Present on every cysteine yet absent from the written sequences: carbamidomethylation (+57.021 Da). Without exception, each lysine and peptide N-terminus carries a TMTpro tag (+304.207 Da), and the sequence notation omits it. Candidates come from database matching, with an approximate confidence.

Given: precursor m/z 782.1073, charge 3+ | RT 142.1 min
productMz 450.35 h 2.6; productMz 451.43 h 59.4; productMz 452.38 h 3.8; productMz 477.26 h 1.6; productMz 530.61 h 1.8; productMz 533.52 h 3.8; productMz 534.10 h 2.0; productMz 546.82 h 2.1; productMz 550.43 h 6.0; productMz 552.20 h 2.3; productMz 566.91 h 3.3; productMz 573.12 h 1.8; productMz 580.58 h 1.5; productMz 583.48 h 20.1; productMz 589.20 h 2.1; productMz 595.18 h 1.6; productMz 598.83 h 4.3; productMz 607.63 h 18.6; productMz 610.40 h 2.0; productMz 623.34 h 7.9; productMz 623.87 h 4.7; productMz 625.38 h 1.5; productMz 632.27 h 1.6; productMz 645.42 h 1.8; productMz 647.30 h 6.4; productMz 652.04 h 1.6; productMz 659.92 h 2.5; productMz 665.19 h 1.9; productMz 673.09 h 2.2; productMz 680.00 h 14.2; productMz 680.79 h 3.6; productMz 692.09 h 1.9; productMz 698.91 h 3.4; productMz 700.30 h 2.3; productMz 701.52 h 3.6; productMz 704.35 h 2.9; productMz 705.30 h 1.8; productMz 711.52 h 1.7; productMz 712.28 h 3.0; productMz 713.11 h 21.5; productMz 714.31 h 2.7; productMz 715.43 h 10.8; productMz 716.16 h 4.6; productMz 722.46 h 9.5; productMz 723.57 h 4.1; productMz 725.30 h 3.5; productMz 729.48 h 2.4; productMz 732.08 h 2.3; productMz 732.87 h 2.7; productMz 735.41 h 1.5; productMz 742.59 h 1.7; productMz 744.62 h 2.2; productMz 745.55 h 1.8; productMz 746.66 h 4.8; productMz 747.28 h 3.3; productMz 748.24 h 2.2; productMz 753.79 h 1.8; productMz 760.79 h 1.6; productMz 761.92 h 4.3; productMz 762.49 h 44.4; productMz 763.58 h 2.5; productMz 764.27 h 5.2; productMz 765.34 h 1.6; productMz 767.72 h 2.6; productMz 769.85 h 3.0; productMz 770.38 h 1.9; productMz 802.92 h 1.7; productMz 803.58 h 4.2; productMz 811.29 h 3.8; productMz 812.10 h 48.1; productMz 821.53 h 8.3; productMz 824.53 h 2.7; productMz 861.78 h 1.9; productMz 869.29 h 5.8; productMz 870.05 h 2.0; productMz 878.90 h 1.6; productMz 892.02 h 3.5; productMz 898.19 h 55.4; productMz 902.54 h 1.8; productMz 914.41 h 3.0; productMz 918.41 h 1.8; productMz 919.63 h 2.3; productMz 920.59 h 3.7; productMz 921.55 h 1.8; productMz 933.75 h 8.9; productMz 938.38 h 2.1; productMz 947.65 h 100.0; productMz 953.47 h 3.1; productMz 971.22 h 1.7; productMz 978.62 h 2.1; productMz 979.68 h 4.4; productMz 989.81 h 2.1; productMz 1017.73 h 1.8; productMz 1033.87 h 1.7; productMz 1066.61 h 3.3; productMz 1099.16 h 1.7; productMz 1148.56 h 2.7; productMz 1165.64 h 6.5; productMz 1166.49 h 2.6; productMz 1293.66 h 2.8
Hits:
- GFSEVELVQMVVDGVK (99%)
Elemental formula: C93[13C]14H176N20[15N]4O31S; Mass error: -0.2 ppm; Matched intensity: 64%; Cleavages seen: 11 of 15; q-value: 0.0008; From protein: Creatine kinase B-type (Ckb, Q04447); Organism: Mus musculus; Cleavage: one end was not made by the enzyme; Order not fixed by the main ion series: G1-V5
Peak labels: 947.65 b15(2+) | 451.43 y1 | 898.19 b14(2+) | 812.10 b12(2+) | 762.49 b11(2+) | 713.11 b10(2+) | 583.48 b8(2+) | 607.63 y3 | 722.46 y4 | 821.53 y5 | 1165.64 b8 | 550.43 y2 | 723.57 y4+i | 452.38 y1+i | 920.59 y6 | 1066.61 b7 | 953.47 b6 | 1293.66 b9 | 824.53 b5 | 1166.49 b8+i | 921.55 y6+i

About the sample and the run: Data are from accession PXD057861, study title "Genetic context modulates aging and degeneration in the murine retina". Species sampled: Mus musculus. Experimental condition: material: retina; mixed conditions: nine mouse strains at 4, 12 and 18 months, both sexes, plus pooled carrier channel. Protease used: trypsin. Run on Orbitrap Eclipse, fragmented with CID. Low-resolution MS/MS; allow 0.5 m/z on fragment masses.